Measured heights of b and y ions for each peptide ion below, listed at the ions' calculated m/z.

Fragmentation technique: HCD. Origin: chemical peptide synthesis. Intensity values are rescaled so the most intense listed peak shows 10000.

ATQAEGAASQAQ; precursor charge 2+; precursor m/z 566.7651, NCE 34
- 147.076[10000] (y1)
- 173.092[900] (b2)
- 218.114[6899] (y2)
- 301.151[2100] (b3)
- 346.172[700] (y3)
- 372.188[2000] (b4)
- 433.204[900] (y4)
- 501.230[900] (b5)
- 504.241[600] (y5)
- 558.252[500] (b6)
- 575.278[200] (y6)
- 629.289[1400] (b7)
- 632.300[400] (y7)
- 700.326[800] (b8)
- 787.358[200] (b9)
- 986.454[100] (b11)

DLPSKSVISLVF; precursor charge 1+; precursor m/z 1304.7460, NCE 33
- 229.118[2576] (b2)
- 265.155[454] (y2)
- 326.171[2878] (b3)
- 413.203[1666] (b4)
- 541.298[2878] (b5)
- 628.330[10000] (b6)
- 727.398[9092] (b7)
- 840.483[6211] (b8)
- 892.550[757] (y8)
- 927.515[3940] (b9)
- 1040.599[3789] (b10)
- 1076.635[2122] (y10)
- 1139.667[3333] (b11)

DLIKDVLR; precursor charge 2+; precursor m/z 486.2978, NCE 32
- 175.119[1100] (y1)
- 229.118[3101] (b2)
- 288.203[300] (y2)
- 315.700[1100] (y5²⁺)
- 342.202[400] (b3)
- 372.242[2100] (y6²⁺)
- 387.271[2000] (y3)
- 428.784[1000] (y7²⁺)
- 502.298[4900] (y4)
- 585.324[400] (b5)
- 630.393[10000] (y5)
- 684.393[100] (b6)
- 743.477[4500] (y6)

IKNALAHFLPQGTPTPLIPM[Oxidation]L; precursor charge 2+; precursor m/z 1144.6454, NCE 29
- 279.137[800] (y2)
- 376.190[10000] (y3)
- 489.274[500] (y4)
- 611.388[100] (b6)
- 696.393[400] (b13²⁺)
- 699.411[400] (y6)
- 748.446[400] (b7)
- 795.444[500] (b15²⁺)
- 843.970[200] (b16²⁺)
- 895.515[700] (b8)
- 897.511[300] (y8)
- 900.512[1300] (b17²⁺)
- 957.054[1600] (b18²⁺)
- 1005.580[200] (b19²⁺)
- 1008.599[2800] (b9)
- 1105.652[100] (b10)
- 1233.710[300] (b11)
- 1280.692[300] (y12)
- 1391.779[900] (b13)
- 1589.880[400] (b15)
- 1800.017[400] (b17)
- 1913.101[2300] (b18)

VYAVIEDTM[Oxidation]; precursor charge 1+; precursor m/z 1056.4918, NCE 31
- 166.053[1801] (y1)
- 263.139[3000] (b2)
- 267.101[2300] (y2)
- 334.176[10000] (b3)
- 382.128[1100] (y3)
- 433.245[3601] (b4)
- 511.170[700] (y4)
- 546.329[700] (b5)
- 624.255[900] (y5)
- 675.371[300] (b6)
- 723.323[200] (y6)
- 790.398[100] (b7)

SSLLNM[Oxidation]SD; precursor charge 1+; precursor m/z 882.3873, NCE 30
- 134.045[282] (y1)
- 175.071[704] (b2)
- 221.077[563] (y2)
- 288.155[8872] (b3)
- 368.112[7183] (y3)
- 401.239[3521] (b4)
- 482.155[10000] (y4)
- 515.282[2394] (b5)
- 595.239[2957] (y5)
- 662.318[2817] (b6)
- 708.323[1127] (y6)
- 749.350[282] (b7)

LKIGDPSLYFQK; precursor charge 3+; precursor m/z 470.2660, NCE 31
- 147.113[1100] (y1)
- 242.186[1899] (b2)
- 264.163[500] (b5²⁺)
- 275.171[2600] (y2)
- 293.155[800] (y4²⁺)
- 312.689[700] (b6²⁺)
- 355.270[700] (b3)
- 356.205[400] (b7²⁺)
- 412.292[500] (b4)
- 422.240[5698] (y3)
- 441.740[900] (y7²⁺)
- 527.319[3999] (b5)
- 585.303[10000] (y4)
- 624.372[200] (b6)
- 648.353[200] (y11²⁺)
- 698.387[4299] (y5)
- 711.404[3899] (b7)
- 785.419[1500] (y6)
- 824.488[1300] (b8)
- 882.472[900] (y7)
- 1054.520[200] (y9)

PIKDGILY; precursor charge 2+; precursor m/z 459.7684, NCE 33
- 182.081[10000] (y1)
- 211.144[1801] (b2)
- 295.165[3701] (y2)
- 312.689[800] (b6²⁺)
- 339.239[1300] (b3)
- 369.231[600] (b7²⁺)
- 454.266[1200] (b4)
- 511.287[2000] (b5)
- 624.372[7002] (b6)
- 708.393[3101] (y6)
- 737.456[2200] (b7)
- 821.477[1700] (y7)

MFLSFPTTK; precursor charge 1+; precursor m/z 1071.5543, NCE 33
- 147.113[300] (y1)
- 248.160[2400] (y2)
- 279.116[3601] (b2)
- 349.208[1200] (y3)
- 392.200[1300] (b3)
- 446.261[10000] (y4)
- 479.232[900] (b4)
- 593.329[1700] (y5)
- 680.361[1100] (y6)
- 793.445[300] (y7)

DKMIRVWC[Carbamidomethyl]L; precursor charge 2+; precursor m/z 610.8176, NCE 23
- 132.102[300] (y1)
- 244.129[3301] (b2)
- 292.133[4900] (y2)
- 375.170[1899] (b3)
- 465.255[500] (b7²⁺)
- 478.212[1500] (y3)
- 488.254[1200] (b4)
- 489.257[300] (y7²⁺)
- 545.270[8901] (b8²⁺)
- 553.304[4399] (y8²⁺)
- 577.280[400] (y4)
- 644.355[1400] (b5)
- 733.381[2900] (y5)
- 743.423[2100] (b6)
- 846.465[4900] (y6)
- 929.503[5098] (b7)
- 977.506[10000] (y7)
- 1089.533[300] (b8)

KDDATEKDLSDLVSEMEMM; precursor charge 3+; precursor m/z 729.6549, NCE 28
- 150.058[6099] (y1)
- 244.129[300] (b2)
- 281.099[5601] (y2)
- 359.156[200] (b3)
- 410.141[300] (y3)
- 430.193[300] (b4)
- 508.748[200] (b9²⁺)
- 531.241[300] (b5)
- 541.182[300] (y4)
- 552.264[100] (b10²⁺)
- 609.778[500] (b11²⁺)
- 660.284[700] (b6)
- 666.320[1200] (b12²⁺)
- 715.854[3301] (b13²⁺)
- 757.257[100] (y6)
- 759.370[900] (b14²⁺)
- 788.378[200] (b7)
- 823.891[4800] (b15²⁺)
- 889.412[3201] (b16²⁺)
- 903.405[200] (b8)
- 953.933[10000] (b17²⁺)
- 1016.490[300] (b9)
- 1019.453[1801] (b18²⁺)
- 1218.548[200] (b11)

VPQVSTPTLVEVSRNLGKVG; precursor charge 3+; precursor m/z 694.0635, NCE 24
- 175.108[834] (y2)
- 197.128[2500] (b2)
- 325.187[3334] (b3)
- 360.224[417] (y4)
- 424.255[2917] (b4)
- 734.928[4166] (y14²⁺)
- 785.452[2083] (y15²⁺)
- 828.968[10000] (y16²⁺)
- 830.484[417] (y8)
- 860.983[1250] (b16²⁺)
- 878.502[7503] (y17²⁺)
- 889.494[1250] (b17²⁺)
- 923.520[834] (b9)
- 942.531[7085] (y18²⁺)
- 953.541[1667] (b18²⁺)
- 991.057[834] (y19²⁺)
- 1058.595[417] (y10)